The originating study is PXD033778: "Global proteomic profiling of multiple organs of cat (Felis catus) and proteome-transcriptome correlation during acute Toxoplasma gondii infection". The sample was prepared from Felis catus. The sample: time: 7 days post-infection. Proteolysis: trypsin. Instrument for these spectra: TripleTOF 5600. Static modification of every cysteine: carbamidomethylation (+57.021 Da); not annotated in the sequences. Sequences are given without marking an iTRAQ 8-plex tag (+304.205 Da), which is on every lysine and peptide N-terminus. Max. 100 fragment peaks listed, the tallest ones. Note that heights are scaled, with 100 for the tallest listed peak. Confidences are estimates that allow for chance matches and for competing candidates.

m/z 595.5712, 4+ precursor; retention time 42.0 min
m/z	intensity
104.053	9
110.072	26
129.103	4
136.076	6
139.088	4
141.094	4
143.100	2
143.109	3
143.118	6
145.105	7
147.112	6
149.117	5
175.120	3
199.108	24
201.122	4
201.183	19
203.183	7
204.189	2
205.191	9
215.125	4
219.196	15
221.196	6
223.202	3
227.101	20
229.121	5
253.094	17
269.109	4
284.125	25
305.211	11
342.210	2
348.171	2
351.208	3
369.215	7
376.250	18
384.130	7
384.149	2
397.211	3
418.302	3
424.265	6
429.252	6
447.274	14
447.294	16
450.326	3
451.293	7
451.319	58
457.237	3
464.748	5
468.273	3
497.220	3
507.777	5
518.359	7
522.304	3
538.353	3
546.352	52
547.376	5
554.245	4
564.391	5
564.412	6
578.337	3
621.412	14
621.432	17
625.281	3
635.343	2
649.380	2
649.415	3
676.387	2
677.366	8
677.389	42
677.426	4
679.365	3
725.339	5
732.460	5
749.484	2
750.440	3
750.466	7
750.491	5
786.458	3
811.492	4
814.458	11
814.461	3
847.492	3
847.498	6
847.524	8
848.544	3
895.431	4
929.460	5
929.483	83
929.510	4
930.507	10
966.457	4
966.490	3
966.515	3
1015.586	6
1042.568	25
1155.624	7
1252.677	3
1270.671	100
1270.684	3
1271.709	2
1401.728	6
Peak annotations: y1 +K (451.319), y2 +I (564.412), y3 +G (621.432), y4 +E (750.466), y5 +P (847.524), y5^2 (424.265), b1 +A (376.250), b2 +A (447.294), b3 +V (546.352), b4 +M (677.389), b5 +H (814.458), b6 +D (929.483), b7 +I (1042.568), b8^2 +L (578.337), b9 +D (1270.671), b10 +M (1401.728), y2-17 (547.376), y4-18 (732.460), b9-18 (1252.677), a3 (518.359), a5 (786.458), int(PE-28) (199.108), int(DI-28) (201.122), int(PE) (227.101), int(DI) (229.121), int(HD) (253.094), int(MH) (269.109), int(PEG) (284.125), int(PEGI) (397.211), int(MHDI) (497.220), imm. M (104.053), imm. H (110.072), cleaved tag (305.211)
Ranking:
1. AAVMHDILDMMPEGIK (prob. 0.99)
Mods: only the fixed ones | Calculated monoisotopic mass: 2378.2622 Da | Precursor error: -2.7 ppm | Explained intensity: 66% | Protein match: MPN domain-containing protein (PRPF8, A0ABI8AJX8) | Position in protein: 722-737 | Precursor neutral mass: 2378.256 Da